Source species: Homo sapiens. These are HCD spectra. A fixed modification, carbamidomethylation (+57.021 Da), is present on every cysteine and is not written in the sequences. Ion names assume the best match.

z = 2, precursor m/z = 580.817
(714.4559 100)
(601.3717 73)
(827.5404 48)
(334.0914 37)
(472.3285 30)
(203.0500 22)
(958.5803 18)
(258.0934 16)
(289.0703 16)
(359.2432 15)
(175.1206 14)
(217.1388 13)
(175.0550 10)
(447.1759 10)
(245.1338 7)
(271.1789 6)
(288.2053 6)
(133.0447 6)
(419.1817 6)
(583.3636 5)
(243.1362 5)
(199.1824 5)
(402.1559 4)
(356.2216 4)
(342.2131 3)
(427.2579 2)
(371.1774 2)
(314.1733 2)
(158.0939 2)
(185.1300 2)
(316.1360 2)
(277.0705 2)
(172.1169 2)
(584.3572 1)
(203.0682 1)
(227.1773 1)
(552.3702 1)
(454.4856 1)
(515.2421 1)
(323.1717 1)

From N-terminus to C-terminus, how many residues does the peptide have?
Length: 9 residues.

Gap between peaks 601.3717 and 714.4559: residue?
Gap 113.0842: leucine or isoleucine (L/I), residue mass 113.0841.

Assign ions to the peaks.
  133.0447 immonium C(cam)
  158.0939 y1-NH3
  175.0550 a1
  175.1206 y1
  185.1300 internal-LA
  199.1824 internal-LI-CO
  203.0500 b1
  217.1388 internal-ML-CO
  227.1773 internal-LI
  243.1362 internal-IE
  245.1338 internal-ML
  271.1789 y2-NH3
  288.2053 y2
  314.1733 internal-ELA
  334.0914 b2
  342.2131 y3-NH3
  356.2216 internal-LIE
  359.2432 y3
  419.1817 a3
  427.2579 internal-IELA
  447.1759 b3
  472.3285 y4
  583.3636 y5-H2O
  601.3717 y5
  714.4559 y6
  827.5404 y7
  958.5803 y8

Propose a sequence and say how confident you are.
- [Acetyl]-CMLIELALR	99%

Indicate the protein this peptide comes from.
Golgi phosphoprotein 3 (GOLPH3, Q9H4A6), residues 92 to 100.